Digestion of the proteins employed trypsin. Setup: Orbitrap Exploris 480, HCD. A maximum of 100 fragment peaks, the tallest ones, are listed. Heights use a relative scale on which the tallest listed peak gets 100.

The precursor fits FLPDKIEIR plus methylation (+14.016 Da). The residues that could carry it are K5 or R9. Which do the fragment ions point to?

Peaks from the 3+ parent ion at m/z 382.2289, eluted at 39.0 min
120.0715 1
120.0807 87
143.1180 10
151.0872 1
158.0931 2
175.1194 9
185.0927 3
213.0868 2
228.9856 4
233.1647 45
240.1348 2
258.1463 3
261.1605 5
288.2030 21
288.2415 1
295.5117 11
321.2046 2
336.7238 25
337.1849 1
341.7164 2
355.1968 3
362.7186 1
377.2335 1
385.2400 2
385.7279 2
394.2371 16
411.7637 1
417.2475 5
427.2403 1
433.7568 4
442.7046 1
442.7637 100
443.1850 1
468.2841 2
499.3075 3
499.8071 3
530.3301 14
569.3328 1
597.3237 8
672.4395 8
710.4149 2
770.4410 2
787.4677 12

Supporting ion data: y1 at 175.1194, y2 at 288.2030 and y4 at 530.3301. Fit: K5, not R9. K5 carries the modification: FLPDK[+14.0157]IEIR.

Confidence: 90%
Labelled peaks:
* 120.0807 = imm(F)
* 158.0931 = y1-NH3
* 175.1194 = y1
* 185.0927 = int PD-CO
* 213.0868 = int PD
* 233.1647 = a2
* 258.1463 = int DK[+14.0157]
* 261.1605 = b2
* 288.2030 = y2
* 295.5117 = y7+++
* 336.7238 = y5++
* 355.1968 = int PDK[+14.0157]
* 385.7279 = y6-NH3++
* 394.2371 = y6++
* 417.2475 = y3
* 433.7568 = y7-H2O++
* 442.7637 = y7++
* 468.2841 = int LPDK[+14.0157]
* 499.3075 = y8++
* 499.8071 = y8++ 13C
* 530.3301 = y4
* 597.3237 = int PDK[+14.0157]IE
* 672.4395 = y5
* 770.4410 = y6-NH3
* 787.4677 = y6